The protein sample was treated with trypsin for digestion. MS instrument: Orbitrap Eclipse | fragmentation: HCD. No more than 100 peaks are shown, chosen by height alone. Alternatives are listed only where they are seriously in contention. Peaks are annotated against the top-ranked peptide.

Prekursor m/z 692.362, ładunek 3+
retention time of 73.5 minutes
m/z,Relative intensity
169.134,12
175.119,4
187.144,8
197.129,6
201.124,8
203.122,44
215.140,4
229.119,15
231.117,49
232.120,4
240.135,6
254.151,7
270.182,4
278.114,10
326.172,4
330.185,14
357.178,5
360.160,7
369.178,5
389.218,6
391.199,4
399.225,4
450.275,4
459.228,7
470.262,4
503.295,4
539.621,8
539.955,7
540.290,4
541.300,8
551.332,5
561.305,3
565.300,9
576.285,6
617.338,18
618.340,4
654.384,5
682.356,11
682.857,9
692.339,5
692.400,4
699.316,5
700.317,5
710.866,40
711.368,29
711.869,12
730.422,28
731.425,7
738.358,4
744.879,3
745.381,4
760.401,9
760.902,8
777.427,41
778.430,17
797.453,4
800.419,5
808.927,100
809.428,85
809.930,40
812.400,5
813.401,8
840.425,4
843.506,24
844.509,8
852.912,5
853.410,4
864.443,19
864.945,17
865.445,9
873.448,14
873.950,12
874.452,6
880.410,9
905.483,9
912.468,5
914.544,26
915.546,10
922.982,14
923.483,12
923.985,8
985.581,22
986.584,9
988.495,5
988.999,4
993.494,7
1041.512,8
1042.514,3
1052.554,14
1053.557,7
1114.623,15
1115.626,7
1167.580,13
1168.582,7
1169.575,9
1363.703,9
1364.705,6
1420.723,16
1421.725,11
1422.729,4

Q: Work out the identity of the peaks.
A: 551.332 y4; 777.427 y6; 389.218 y6^2; 905.483 y7; 1052.554 y8; 1167.580 y9; 1363.703 y11; 682.356 y11^2; 1420.723 y12; 710.866 y12^2; 760.401 y13^2; 808.927 y14^2; 873.448 y15^2; 922.982 y16^2; 988.495 y17^2; 231.117 b2; 330.185 b3; 459.228 b4; 800.419 y14-17^2; 864.443 y15-18^2; 203.122 a2; 169.134 int. PV-28; 197.129 int. PV; 201.124 int. VE-28; 229.119 int. VE; 254.151 int. PVG; 326.172 int. VEP; 360.160 int. MVE; 369.178 int. GPVD; 450.275 int. PVGPV; 565.300 int. PVGPVD; 232.120 b2 isotope; 682.857 y11^2 isotope; 711.368 y12^2 isotope; 711.869 y12^2 2nd isotope; 760.902 y13^2 isotope; 778.430 y6 isotope; 809.428 y14^2 isotope; 809.930 y14^2 2nd isotope; 864.945 y15-18^2 isotope; 865.445 y15-18^2 2nd isotope; 873.950 y15^2 isotope; 874.452 y15^2 2nd isotope; 923.483 y16^2 isotope; 923.985 y16^2 2nd isotope; 988.999 y17^2 isotope; 1053.557 y8 isotope; 1168.582 y9 isotope; 1169.575 y9 2nd isotope; 1364.705 y11 isotope; 1421.725 y12 isotope; 1422.729 y12 2nd isotope

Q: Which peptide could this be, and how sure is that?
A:
1. VMVEPVGPVDFQPETFRK | 99%
Probably co-isolated: LGVEAALINTNLR, charge 2, m/z 692.40; its peaks: 175.119 y1; 270.182 b3; 399.225 b4; 470.262 b5; 503.295 y4; 541.300 b6; 617.338 y5; 654.384 b7; 730.422 y6; 843.506 y7; 914.544 y8; 985.581 y9; 1114.623 y10